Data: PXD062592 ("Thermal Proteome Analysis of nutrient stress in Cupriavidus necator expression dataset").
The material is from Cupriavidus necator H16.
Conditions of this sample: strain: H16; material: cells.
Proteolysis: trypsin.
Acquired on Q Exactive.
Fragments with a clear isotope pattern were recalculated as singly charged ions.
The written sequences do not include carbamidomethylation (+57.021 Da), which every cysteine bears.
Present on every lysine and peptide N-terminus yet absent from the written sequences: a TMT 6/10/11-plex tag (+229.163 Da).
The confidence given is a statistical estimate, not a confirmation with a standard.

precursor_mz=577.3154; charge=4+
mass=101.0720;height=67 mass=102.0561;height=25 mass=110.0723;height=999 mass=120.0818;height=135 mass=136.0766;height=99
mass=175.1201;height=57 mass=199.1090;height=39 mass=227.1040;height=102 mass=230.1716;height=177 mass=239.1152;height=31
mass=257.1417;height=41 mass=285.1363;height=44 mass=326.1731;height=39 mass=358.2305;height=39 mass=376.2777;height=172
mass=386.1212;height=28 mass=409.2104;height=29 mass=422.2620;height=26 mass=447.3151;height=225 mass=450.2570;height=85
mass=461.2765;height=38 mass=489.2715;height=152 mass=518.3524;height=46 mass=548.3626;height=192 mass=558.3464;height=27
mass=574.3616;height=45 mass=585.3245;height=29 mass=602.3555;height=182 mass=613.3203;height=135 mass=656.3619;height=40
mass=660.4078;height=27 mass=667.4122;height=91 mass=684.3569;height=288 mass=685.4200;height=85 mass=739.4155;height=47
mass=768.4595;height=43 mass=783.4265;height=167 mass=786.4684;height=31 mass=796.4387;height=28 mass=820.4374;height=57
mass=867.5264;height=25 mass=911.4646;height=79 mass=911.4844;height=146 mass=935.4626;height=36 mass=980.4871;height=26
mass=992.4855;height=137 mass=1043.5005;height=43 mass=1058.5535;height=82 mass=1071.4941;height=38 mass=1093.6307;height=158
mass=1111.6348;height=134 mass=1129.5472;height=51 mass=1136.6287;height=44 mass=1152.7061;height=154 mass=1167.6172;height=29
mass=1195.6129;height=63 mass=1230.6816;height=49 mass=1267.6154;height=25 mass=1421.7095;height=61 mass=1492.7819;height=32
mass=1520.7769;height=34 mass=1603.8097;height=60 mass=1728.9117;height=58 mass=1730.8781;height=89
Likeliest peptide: GYYAVQFHPEVTHTAK (prob. 99%)
PTMs: only the fixed ones
Molecular formula: C102[13C]8H162N24[15N]2O28
Calculated monoisotopic mass: 2305.2261 Da
Mass error: +2.8 ppm
Bonds covered: 13 of 15
Measured neutral mass: 2305.232 Da
Annotated peaks: 110.0723 immonium H; 684.3569 b4; 447.3151 y2; 548.3626 y3; 230.1716 cleaved tag; 376.2777 y1; 783.4265 b5; 1093.6307 y8-H2O; 911.4844 b6; 613.3203 b3; 120.0818 immonium F; 1111.6348 y8; 227.1040 internal PE; 136.0766 immonium Y; 667.4122 y4-H2O; 450.2570 b2; 685.4200 y4; 1058.5535 b7; 101.0720 immonium Q; 1195.6129 b8; 1421.7095 b10; 1603.8097 b12-H2O; 1230.6816 y9-H2O; 285.1363 internal FH; 768.4595 y5-H2O; 257.1417 internal FH-CO; 656.3619 a4; 326.1731 internal PEV; 199.1090 internal PE-CO; 1520.7769 b11; 1492.7819 a11; 786.4684 y5; 239.1152 internal TH; 1167.6172 a8; 585.3245 a3; 422.2620 a2; 102.0561 immonium E; 867.5264 y6-H2O